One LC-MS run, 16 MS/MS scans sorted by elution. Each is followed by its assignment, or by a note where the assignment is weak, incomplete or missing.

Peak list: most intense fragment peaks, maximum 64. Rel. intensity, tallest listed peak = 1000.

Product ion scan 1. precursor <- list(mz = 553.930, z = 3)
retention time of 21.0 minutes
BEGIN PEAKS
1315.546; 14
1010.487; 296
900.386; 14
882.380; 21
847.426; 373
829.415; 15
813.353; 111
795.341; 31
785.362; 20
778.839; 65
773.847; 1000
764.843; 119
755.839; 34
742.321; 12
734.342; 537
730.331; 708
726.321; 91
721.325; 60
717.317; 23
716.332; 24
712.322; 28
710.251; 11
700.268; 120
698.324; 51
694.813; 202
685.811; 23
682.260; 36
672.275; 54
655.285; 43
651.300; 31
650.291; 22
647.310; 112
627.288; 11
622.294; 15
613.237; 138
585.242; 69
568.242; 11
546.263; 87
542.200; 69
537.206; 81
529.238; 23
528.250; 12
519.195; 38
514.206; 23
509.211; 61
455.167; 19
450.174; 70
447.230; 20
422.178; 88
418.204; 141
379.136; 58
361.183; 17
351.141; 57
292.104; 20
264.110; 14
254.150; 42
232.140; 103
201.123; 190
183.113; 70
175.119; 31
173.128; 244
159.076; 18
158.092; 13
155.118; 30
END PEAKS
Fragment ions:
175.119,y1
232.140,y2
361.183,y3
418.204,y4
546.263,y5
647.310,y6
734.342,y7
847.426,y8
1010.487,y9
651.300,y12++
694.813,y13++
730.331,y14++
773.847,y15++
201.123,b2
650.291,b7
813.353,b8
158.092,y1-NH3
528.250,y5-H2O
529.238,y5-NH3
716.332,y7-H2O
717.317,y7-NH3
829.415,y8-H2O
685.811,y13-H2O++
721.325,y14-H2O++
764.843,y15-H2O++
183.113,b2-H2O
254.150,b3-H2O
795.341,b8-H2O
173.128,a2
622.294,a7
785.362,a8
159.076,int. SA
292.104,int. D(-18.01)GH
379.136,int. SD(-18.01)GH
455.167,int. D(-18.01)GHY
Possible sequences:
1. LSASD(-18.01)GHYISTQGEGR	fairly confident
Share of listed intensity explained: 78% | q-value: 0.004

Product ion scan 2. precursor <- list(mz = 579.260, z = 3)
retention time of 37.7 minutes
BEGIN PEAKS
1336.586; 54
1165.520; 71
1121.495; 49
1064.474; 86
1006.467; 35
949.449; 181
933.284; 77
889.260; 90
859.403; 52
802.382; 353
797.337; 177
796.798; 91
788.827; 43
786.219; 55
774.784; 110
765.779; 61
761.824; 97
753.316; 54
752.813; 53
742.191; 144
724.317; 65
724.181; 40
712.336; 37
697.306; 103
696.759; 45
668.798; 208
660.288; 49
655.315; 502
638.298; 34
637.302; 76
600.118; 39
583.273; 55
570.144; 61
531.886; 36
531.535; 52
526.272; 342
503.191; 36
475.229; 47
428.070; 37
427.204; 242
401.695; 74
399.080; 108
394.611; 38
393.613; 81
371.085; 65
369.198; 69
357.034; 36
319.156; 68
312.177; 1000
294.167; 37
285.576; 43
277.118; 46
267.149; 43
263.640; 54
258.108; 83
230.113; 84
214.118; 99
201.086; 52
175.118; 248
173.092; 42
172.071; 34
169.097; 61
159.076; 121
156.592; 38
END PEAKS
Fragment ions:
175.118,y1
312.177,y2
156.592,y2++
427.204,y3
526.272,y4
263.640,y4++
655.315,y5
802.382,y6
401.695,y6++
949.449,y7
475.229,y7++
1064.474,y8
1165.520,y9
1336.586,y11
668.798,y11++
761.824,y12++
214.118,b3
294.167,y2-H2O
637.302,y5-H2O
319.156,y5-H2O++
660.288,y11-NH3++
753.316,y12-NH3++
788.827,y13-NH3++
172.071,int. GN
230.113,int. AE(+57.02)-CO
258.108,int. AE(+57.02)
277.118,int. FE
Possible sequences:
1. AAAE(+57.02)GNTDFFEVDHR	leaning

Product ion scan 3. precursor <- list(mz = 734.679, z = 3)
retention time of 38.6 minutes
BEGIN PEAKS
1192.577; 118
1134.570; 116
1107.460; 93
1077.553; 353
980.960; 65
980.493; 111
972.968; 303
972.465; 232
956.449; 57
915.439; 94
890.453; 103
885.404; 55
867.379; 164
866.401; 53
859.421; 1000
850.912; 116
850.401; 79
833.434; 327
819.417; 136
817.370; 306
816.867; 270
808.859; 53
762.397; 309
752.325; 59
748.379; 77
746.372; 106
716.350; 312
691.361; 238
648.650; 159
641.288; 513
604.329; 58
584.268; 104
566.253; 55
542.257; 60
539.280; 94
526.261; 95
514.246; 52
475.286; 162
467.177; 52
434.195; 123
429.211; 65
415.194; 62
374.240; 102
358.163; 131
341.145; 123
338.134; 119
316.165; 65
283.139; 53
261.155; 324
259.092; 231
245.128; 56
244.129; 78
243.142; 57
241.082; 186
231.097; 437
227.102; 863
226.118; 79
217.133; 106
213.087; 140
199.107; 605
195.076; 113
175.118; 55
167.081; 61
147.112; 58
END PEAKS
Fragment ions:
147.112,y1
261.155,y2
374.240,y3
475.286,y4
604.329,y5
691.361,y6
762.397,y7
833.434,y8
980.493,y9
1077.553,y10
539.280,y10++
1192.577,y11
746.372,y13++
859.421,y15++
972.465,y17++
648.650,y17+++
259.092,b2
243.142,y2-H2O
244.129,y2-NH3
850.912,y15-NH3++
241.082,b2-H2O
338.134,b3-H2O
467.177,b4-H2O
1107.460,b9-H2O
231.097,a2
199.107,int. EP-CO
213.087,int. DP
217.133,int. PF-CO
227.102,int. EP
245.128,int. PF
316.165,int. PFA
341.145,int. PEN
415.194,int. NK(+57.02)D
429.211,int. ENK(+57.02)
526.261,int. PENK(+57.02)
641.288,int. PENK(+57.02)D
972.968,y17++ M+1
Possible sequences:
1. EEPEPENK(+57.02)DPFAASETINK	tentative
2. EEPEPE(+57.02)NKDPFAASETINK	doubtful
3. EEPEPENKD(+57.02)PFAASETINK	doubtful
The doubt is over which residue is modified.

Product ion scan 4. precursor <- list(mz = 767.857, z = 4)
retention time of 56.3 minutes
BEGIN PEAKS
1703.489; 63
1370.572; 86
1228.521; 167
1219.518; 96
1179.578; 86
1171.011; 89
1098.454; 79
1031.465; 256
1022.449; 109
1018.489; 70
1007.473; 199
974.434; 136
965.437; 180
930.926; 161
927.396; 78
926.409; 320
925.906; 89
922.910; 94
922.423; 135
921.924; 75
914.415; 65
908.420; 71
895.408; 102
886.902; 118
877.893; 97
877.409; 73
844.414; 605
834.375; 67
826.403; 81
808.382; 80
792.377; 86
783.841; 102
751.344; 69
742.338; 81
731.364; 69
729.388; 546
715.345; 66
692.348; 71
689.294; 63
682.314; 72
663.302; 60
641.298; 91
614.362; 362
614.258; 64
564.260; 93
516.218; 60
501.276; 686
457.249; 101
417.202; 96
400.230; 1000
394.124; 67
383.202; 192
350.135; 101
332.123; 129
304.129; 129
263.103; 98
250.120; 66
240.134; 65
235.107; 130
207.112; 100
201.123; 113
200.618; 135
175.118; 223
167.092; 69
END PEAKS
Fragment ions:
175.118,y1
400.230,y3
200.618,y3++
501.276,y4
614.362,y5
729.388,y6
844.414,y7
1007.473,y8
235.107,b2
564.260,b5
808.382,b13++
895.408,b15++
930.926,b16++
974.434,b17++
1031.465,b18++
742.338,b19+++
965.437,b25+++
383.202,y3-NH3
826.403,y7-H2O
304.129,b3-H2O
886.902,b15-NH3++
921.924,b16-H2O++
922.423,b16-NH3++
1022.449,b18-H2O++
1219.518,b21-NH3++
207.112,a2
201.123,int. SL
263.103,int. FD
394.124,int. YDD
Possible sequences:
1. FSSLEKPQFDH(+57.02)QNSSASNYDDLTPQR	leaning

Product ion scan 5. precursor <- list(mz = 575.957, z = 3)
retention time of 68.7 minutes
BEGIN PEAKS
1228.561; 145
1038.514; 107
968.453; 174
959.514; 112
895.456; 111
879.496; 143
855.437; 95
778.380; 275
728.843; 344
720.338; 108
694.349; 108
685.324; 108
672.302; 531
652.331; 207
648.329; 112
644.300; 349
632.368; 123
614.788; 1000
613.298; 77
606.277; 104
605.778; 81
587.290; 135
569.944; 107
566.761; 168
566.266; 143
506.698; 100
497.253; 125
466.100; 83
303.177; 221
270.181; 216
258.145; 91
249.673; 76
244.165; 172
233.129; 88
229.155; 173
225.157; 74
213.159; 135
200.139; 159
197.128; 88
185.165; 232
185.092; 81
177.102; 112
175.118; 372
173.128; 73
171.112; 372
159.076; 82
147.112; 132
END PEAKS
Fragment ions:
175.118,y1
303.177,y2
497.253,y3
968.453,y7
566.266,y8++
1228.561,y9
614.788,y9++
672.302,y10++
728.843,y11++
778.380,y12++
171.112,b2
270.181,b3
605.778,y9-H2O++
606.277,y9-NH3++
185.165,int. LV-CO
213.159,int. LV
Possible sequences:
1. GLVIDPYNELDH(+57.02)QR	leaning

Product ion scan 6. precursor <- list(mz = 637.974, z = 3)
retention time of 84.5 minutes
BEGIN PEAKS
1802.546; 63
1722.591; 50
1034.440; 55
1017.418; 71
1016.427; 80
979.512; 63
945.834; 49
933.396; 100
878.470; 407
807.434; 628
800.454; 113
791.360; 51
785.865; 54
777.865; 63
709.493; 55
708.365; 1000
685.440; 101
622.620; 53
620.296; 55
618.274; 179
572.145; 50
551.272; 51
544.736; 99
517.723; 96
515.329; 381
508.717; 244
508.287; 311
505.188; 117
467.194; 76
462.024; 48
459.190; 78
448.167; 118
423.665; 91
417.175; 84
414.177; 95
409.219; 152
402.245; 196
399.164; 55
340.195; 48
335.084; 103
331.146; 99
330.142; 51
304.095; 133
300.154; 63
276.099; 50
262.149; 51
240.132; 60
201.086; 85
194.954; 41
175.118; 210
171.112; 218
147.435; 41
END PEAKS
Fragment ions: nothing assigned
Possible sequences: unidentified

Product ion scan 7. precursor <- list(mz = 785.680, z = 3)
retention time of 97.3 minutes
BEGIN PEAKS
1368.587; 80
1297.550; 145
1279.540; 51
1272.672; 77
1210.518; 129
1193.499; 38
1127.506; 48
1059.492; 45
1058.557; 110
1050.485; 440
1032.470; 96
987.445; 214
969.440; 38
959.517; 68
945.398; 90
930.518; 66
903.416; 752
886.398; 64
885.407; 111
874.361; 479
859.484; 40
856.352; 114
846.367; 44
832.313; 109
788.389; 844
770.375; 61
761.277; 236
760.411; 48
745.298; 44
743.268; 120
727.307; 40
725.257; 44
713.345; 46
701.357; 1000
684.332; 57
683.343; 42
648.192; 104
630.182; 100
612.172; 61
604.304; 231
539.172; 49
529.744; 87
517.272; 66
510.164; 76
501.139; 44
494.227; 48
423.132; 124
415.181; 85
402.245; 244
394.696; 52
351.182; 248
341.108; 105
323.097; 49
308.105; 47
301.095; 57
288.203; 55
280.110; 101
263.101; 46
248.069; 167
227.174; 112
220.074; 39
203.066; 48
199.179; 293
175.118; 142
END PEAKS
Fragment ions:
175.118,y1
288.203,y2
402.245,y3
517.272,y4
604.304,y5
701.357,y6
351.182,y6++
788.389,y7
394.696,y7++
903.416,y8
1050.485,y9
1210.518,y10
1297.550,y11
1368.587,y12
227.174,b2
874.361,b8
987.445,b9
683.343,y6-H2O
684.332,y6-NH3
770.375,y7-H2O
885.407,y8-H2O
886.398,y8-NH3
1032.470,y9-H2O
1193.499,y10-NH3
1279.540,y11-H2O
727.307,b7-H2O
856.352,b8-H2O
969.440,b9-H2O
1127.506,b11-H2O
199.179,a2
846.367,a8
203.066,int. DS
220.074,int. C(+57.02)S-CO
248.069,int. C(+57.02)S
263.101,int. FD
280.110,int. C(+57.02)F-CO
308.105,int. C(+57.02)F
423.132,int. C(+57.02)FD
510.164,int. SC(+57.02)FD
Possible sequences:
1. LISD(-18.01)C(+57.02)SSEIASC(+57.02)FDSPSDNLR	doubtful
2. LISDC(+57.02)S(-18.01)SEIASC(+57.02)FDSPSDNLR	doubtful
3. LISDC(+57.02)SS(-18.01)EIASC(+57.02)FDSPSDNLR	doubtful
4. LIS(-18.01)DC(+57.02)SSEIASC(+57.02)FDSPSDNLR	doubtful
The doubt is over which residue is modified.

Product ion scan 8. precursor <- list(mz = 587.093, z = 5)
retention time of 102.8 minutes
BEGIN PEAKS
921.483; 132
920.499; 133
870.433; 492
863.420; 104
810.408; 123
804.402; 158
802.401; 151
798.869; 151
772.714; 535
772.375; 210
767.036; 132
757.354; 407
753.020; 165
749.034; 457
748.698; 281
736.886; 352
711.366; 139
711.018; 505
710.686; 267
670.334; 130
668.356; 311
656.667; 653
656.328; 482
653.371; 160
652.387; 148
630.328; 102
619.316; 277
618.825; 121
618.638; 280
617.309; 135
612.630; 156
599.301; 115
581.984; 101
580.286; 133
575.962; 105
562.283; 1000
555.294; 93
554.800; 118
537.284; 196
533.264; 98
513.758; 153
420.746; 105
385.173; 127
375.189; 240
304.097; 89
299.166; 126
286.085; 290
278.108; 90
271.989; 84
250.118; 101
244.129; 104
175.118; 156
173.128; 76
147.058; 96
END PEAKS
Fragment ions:
175.118,y1
299.166,y4++
513.758,y9++
562.283,y10++
375.189,y10+++
618.825,y11++
668.356,y12++
736.886,y13++
537.284,y14+++
618.638,y16+++
656.328,y17+++
710.686,y18+++
748.698,y19+++
772.375,y20+++
617.309,b6
802.401,b8
798.869,b14++
580.286,y4-NH3
599.301,b6-H2O
670.334,b7-H2O
656.667,y17+++ M+1
711.018,y18+++ M+1
749.034,y19+++ M+1
772.714,y20+++ M+1
Possible sequences:
1. TN(+0.98)STVLANYIEDHHVLPGSGIDEHRR	leaning
2. TNSTVLAN(+0.98)YIEDHHVLPGSGIDEHRR	doubtful
The doubt is over which residue is modified.

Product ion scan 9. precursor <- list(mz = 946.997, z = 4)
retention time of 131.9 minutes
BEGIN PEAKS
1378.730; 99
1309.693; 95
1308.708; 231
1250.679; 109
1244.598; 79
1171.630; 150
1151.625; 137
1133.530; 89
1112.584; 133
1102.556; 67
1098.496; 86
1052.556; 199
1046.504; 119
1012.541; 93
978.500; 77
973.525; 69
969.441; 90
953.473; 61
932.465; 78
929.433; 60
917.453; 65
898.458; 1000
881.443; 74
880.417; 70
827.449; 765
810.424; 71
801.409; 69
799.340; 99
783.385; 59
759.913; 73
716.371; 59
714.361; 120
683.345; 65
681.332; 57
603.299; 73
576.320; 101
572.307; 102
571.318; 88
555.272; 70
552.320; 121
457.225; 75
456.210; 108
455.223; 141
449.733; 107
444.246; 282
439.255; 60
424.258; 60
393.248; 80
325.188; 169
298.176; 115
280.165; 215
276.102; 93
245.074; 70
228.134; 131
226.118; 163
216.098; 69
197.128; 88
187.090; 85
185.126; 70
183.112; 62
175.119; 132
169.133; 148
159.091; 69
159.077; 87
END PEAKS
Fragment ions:
444.246,y4
572.307,y5
801.409,y7
898.458,y8
449.733,y8++
1112.584,y10
1308.708,y12
714.361,b6
827.449,b7
1052.556,b9
1151.625,b10
576.320,b10++
1250.679,b11
555.272,y5-NH3
683.345,y6-NH3
783.385,y7-H2O
881.443,y8-NH3
917.453,y17-H2O++
810.424,b7-NH3
169.133,int. PV-CO
197.128,int. PV
226.118,int. PQ
228.134,int. QV
245.074,int. DE
280.165,int. PVT-H2O
298.176,int. PVT
325.188,int. PQV
439.255,int. EVIP
455.223,int. PTQQ
456.210,int. QPTE
457.225,int. VEEV
Possible sequences:
1. KEVEEVIPQVVQPTEQVDEVAEPVTIPTQQPEAK picked at isotope +1	fairly confident
Share of listed intensity explained: 65% | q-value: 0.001

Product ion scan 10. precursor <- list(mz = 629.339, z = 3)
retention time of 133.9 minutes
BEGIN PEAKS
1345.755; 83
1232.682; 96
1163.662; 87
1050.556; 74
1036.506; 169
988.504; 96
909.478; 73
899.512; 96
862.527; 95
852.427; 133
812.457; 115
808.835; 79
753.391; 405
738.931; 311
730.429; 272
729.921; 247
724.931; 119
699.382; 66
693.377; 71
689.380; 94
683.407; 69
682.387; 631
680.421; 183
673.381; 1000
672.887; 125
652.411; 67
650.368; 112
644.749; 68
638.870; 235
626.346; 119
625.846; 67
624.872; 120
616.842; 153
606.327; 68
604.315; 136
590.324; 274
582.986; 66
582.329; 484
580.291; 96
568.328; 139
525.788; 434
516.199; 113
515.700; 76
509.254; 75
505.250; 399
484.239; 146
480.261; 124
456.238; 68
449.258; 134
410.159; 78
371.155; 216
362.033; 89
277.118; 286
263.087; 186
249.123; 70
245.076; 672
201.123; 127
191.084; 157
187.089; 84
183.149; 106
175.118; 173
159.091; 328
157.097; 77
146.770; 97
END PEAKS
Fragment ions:
263.087,y2
410.159,y3
680.421,b6
1050.556,b10
525.788,b10++
1163.662,b11
582.329,b11++
638.870,b12++
682.387,b13++
738.931,b14++
812.457,b15++
245.076,y2-H2O
1345.755,b13-H2O
673.381,b13-H2O++
729.921,b14-H2O++
201.123,int. IS
249.123,int. FE-CO
277.118,int. FE
371.155,int. PGTD
484.239,int. PGTDI
730.429,b14-H2O++ M+1
Possible sequences:
1. RGQKPLPGTDIISLFED	fairly confident
Share of listed intensity explained: 53% | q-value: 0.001 | Peptide ends: one end was not made by the enzyme

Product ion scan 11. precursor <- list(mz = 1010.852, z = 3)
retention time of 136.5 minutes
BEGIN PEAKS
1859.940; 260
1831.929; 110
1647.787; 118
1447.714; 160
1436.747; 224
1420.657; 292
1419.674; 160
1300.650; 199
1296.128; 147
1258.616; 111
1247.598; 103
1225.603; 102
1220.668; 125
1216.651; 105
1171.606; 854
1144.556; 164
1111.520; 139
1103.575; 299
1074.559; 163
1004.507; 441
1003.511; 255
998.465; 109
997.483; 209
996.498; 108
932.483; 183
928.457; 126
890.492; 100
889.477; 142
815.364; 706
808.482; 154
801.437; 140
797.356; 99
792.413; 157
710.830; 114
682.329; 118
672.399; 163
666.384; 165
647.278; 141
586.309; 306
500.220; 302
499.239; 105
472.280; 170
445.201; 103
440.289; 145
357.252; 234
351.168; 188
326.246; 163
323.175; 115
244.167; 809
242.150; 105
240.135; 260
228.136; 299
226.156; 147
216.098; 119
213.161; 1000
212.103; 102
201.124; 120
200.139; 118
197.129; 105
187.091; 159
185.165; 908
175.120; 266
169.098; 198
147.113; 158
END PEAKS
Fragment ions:
147.113,y1
244.167,y2
357.252,y3
472.280,y4
672.399,y6
801.437,y7
932.483,y8
1003.511,y9
1074.559,y10
1171.606,y11
586.309,y11++
1300.650,y12
1447.714,y13
1247.598,y22++
1296.128,y23++
213.161,b2
326.246,b3
440.289,b4
808.482,b7
1436.747,b13
792.413,b14++
1859.940,b16
226.156,y2-H2O
185.165,a2
169.098,int. PA
200.139,int. IN-CO
201.124,int. SI
212.103,int. NP
216.098,int. TN
228.136,int. IN
240.135,int. PAA
500.220,int. PAAME
Possible sequences:
1. VIINPN(+0.98)RPSTQTNFFEPAAMESIDIPK	tentative
2. VIINPNRPSTQTN(+0.98)FFEPAAMESIDIPK	tentative
The doubt is over which residue is modified.

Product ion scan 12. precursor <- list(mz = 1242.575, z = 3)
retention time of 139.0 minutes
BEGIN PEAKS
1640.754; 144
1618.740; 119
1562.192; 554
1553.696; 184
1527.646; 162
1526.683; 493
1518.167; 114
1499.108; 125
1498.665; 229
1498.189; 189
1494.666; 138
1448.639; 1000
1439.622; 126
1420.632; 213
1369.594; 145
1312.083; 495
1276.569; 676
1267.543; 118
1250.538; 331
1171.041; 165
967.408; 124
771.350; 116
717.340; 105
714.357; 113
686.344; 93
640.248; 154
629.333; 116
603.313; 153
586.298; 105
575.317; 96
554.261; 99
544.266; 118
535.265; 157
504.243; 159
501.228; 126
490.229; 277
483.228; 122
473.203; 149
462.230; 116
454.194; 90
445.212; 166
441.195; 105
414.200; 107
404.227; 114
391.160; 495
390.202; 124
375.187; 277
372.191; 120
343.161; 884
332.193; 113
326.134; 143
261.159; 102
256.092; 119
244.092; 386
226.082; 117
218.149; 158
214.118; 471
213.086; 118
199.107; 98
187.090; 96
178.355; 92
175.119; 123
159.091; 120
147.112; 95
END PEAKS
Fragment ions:
147.112,y1
218.149,y2
404.227,y3
535.265,y4
967.408,y8
1250.538,y11
1640.754,y14
1276.569,y22++
1312.083,y23++
1369.594,y24++
1448.639,y26++
1498.189,y27++
1526.683,y28++
1562.192,y29++
1618.740,y30++
214.118,b2
343.161,b3
490.229,b4
603.313,b5
1439.622,y26-H2O++
1518.167,y28-NH3++
1553.696,y29-NH3++
326.134,b3-NH3
473.203,b4-NH3
462.230,a4
575.317,a5
213.086,int. PD
226.082,int. NE-H2O
244.092,int. NE
261.159,int. FI
372.191,int. EFI-H2O
390.202,int. EFI
391.160,int. NEF
441.195,int. PDVE
504.243,int. NEFI
159.091,imm. W
Possible sequences:
1. VNEFIAGVGTDAPDVEEENVFSRPSVGYD(-18.01)DMWAK	tentative
2. VNEFIAGVGTDAPDVEEENVFSRPSVGYDD(-18.01)MWAK	tentative
The doubt is over which residue is modified.

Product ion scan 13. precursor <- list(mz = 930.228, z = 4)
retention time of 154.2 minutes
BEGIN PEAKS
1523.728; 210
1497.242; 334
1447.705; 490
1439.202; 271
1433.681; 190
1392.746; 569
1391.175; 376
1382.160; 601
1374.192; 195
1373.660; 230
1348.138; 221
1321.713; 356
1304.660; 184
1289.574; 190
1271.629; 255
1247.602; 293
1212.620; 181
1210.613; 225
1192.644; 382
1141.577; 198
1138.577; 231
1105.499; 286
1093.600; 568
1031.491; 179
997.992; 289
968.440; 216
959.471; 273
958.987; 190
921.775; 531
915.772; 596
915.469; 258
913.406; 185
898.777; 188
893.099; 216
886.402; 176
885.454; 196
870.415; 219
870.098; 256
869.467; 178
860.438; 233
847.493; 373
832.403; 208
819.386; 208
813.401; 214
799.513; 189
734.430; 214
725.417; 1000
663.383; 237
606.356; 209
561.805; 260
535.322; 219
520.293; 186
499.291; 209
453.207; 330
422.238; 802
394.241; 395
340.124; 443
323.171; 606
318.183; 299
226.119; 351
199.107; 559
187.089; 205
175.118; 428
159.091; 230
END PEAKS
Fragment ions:
725.417,y7
340.124,b3
453.207,b4
968.440,b8
1105.499,b9
997.992,b17++
1247.602,b21++
898.777,b23+++
1391.175,b24++
1447.705,b25++
1497.242,b26++
1382.160,b24-H2O++
1439.202,b25-NH3++
323.171,int. PPQ
422.238,int. VPPQ
535.322,int. PPQVL
606.356,int. PPQVLA
159.091,imm. W
Possible sequences:
1. DSHIWSIEHPTYSALTRPLC(+57.02)ELSSLVPPQVLAT	fairly confident
Share of listed intensity explained: 36% | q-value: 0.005 | Peptide ends: one end was not made by the enzyme

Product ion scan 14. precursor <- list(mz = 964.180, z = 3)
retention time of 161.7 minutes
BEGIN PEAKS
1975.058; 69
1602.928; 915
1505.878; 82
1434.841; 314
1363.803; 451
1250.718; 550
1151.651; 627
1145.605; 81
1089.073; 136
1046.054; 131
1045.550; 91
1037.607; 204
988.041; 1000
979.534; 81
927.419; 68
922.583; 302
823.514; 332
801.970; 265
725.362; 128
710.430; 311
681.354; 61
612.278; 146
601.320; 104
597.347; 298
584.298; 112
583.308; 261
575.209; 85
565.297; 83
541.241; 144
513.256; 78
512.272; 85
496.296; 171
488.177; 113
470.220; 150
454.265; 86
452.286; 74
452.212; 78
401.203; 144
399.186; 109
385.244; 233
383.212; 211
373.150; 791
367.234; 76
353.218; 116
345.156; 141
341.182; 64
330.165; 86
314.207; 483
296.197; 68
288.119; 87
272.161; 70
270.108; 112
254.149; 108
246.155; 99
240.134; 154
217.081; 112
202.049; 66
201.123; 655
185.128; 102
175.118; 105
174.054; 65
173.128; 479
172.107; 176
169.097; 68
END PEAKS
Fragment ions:
175.118,y1
246.155,y2
383.212,y3
496.296,y4
597.347,y5
710.430,y6
823.514,y7
922.583,y8
1037.607,y9
1151.651,y10
1250.718,y11
1363.803,y12
1434.841,y13
1505.878,y14
1602.928,y15
801.970,y15++
1975.058,y18
988.041,y18++
1045.550,y19++
1089.073,y20++
1145.605,y21++
201.123,b2
314.207,b3
385.244,b4
601.320,b6
979.534,y18-NH3++
296.197,b3-H2O
367.234,b4-H2O
454.265,b5-H2O
583.308,b6-H2O
173.128,a2
169.097,int. PA
185.128,int. IA
217.081,int. SE
240.134,int. PAA
254.149,int. IAS-H2O
270.108,int. DPG
272.161,int. IAS
288.119,int. ASE
330.165,int. SEL
353.218,int. PAAL
373.150,int. PGW(+31.99)
401.203,int. IASE
452.286,int. PAALV
488.177,int. DPGW(+31.99)
541.241,int. PGW(+31.99)PA
612.278,int. PGW(+31.99)PAA
1046.054,y19++ M+1
Possible sequences:
1. SIIASELSDPGW(+31.99)PAALVNDVLLTLHAR	fairly confident
Share of listed intensity explained: 88%

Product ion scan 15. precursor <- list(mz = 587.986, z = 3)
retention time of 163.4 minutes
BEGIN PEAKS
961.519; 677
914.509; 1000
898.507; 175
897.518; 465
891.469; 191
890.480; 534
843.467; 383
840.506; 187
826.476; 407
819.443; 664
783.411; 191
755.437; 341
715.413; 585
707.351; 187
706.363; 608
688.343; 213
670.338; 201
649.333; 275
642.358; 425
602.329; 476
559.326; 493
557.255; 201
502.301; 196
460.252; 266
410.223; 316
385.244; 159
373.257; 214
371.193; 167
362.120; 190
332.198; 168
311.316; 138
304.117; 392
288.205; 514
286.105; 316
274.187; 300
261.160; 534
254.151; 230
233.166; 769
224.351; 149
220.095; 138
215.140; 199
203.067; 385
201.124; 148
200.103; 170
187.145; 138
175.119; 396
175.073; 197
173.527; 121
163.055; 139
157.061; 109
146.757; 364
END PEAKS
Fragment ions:
175.119,y1
274.187,y2
373.257,y3
559.326,y4
706.363,y5
819.443,y6
410.223,y6++
890.480,y7
961.519,y8
203.067,b2
304.117,b3
688.343,b7
642.358,y5-CH4SO
897.518,y8-CH4SO
286.105,b3-H2O
557.255,b6-H2O
670.338,b7-H2O
175.073,a2
385.244,int. IASL
Possible sequences:
1. SDTIASLLAALM(+15.99)E(+57.02)VVR	leaning

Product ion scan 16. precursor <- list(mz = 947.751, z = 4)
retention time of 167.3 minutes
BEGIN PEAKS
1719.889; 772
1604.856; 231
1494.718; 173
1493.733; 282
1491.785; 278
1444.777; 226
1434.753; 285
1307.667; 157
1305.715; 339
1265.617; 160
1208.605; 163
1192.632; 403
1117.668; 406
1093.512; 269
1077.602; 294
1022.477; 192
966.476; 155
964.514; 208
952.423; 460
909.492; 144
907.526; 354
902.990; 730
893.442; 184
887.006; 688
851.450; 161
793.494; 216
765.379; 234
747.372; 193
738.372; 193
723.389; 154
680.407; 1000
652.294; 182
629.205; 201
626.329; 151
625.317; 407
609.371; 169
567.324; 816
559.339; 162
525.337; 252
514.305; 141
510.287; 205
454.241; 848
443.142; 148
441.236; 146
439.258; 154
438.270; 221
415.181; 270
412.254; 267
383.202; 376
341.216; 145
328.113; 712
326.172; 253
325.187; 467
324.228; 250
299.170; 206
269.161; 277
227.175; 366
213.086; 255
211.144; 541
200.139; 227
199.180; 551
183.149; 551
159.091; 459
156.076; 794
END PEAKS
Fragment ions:
156.076,y1
269.161,y2
383.202,y3
454.241,y4
567.324,y5
680.407,y6
793.494,y7
907.526,y8
1117.668,y10
559.339,y10++
1444.777,y13
227.175,b2
514.305,b4
964.514,b8
1077.602,b9
1192.632,b10
1305.715,b11
1434.753,b12
1491.785,b13
1604.856,b14
1719.889,b15
609.371,b5-H2O
851.450,b15-H2O++
199.180,a2
183.149,int. PL-CO
211.144,int. PL
213.086,int. DP
299.170,int. IAN
324.228,int. PLL
325.187,int. PLN
326.172,int. LDP
328.113,int. DDP
341.216,int. LNI
412.254,int. IIAN
415.181,int. DLEG
438.270,int. PLNI
443.142,int. DDPD
510.287,int. PLLAD
625.317,int. PLLADD
652.294,int. PDDPLN
159.091,imm. W
Possible sequences:
1. LIWTIAEHIDLEGLDPLLADDPDDPLNIIIANIH	confident
Share of listed intensity explained: 73% | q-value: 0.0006 | Peptide ends: one end was not made by the enzyme

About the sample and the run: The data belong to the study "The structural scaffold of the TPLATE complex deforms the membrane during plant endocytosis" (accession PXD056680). The sample was taken from Arabidopsis thaliana. Purified TPLATE complex crosslinked with DSSO in solution, reduced, alkylated, Trypsin/LysC digested; nanoLC on 50 cm μPAC C18 column, Orbitrap Fusion Lumos data-dependent acquisition with stepped HCD. Peptides were generated by digestion with trypsin.